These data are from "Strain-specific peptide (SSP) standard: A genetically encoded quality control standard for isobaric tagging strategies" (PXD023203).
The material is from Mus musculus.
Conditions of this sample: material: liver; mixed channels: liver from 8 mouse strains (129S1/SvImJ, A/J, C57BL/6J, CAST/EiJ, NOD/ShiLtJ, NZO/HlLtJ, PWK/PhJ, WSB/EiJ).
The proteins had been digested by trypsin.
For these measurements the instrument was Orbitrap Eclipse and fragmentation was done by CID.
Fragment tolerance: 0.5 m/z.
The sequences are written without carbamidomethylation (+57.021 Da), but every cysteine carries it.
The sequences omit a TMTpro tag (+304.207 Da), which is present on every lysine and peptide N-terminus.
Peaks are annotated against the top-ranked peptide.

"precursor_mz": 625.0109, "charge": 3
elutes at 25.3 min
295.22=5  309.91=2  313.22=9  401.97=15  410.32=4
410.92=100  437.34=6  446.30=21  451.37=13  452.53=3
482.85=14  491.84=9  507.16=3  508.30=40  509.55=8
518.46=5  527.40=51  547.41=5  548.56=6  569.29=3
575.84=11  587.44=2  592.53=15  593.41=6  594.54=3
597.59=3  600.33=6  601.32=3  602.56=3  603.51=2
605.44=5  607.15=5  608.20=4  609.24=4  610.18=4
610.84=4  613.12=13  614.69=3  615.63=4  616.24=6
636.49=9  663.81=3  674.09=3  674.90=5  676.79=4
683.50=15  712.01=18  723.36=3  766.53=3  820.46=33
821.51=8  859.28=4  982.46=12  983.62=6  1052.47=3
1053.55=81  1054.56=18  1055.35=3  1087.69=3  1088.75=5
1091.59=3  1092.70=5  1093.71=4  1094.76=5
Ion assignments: 451.37 -> y1 +K, 508.30 -> y2 +G, 636.49 -> y3 +Q, 723.36 -> y4 +S, 820.46 -> y5 +P, 410.92 -> y5(2+), 446.30 -> y6(2+) +A, 592.53 -> b3 +SLS, 766.53 -> b5 +SS, 982.46 -> b7 +SE, 491.84 -> b7(2+), 1053.55 -> b8 +A, 527.40 -> b8(2+), 575.84 -> b9(2+) +P, 683.50 -> b11(2+) +SQ, 712.01 -> b12(2+) +G, 482.85 -> b7-18(2+), 452.53 -> y1 isotope, 593.41 -> b3 isotope, 821.51 -> y5 isotope, 983.62 -> b7 isotope, 1054.56 -> b8 isotope
Ranking:
* SLSSSSEAPSQGK (near certain)
Mods: only the fixed ones
Molecular formula: C66[13C]14H135N17[15N]4O29
Error: +1.2 ppm
Explained intensity: 71%
Cleavages seen: 8 of 12
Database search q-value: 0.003
Order not shown by the fragments: S1-S3, S6-E7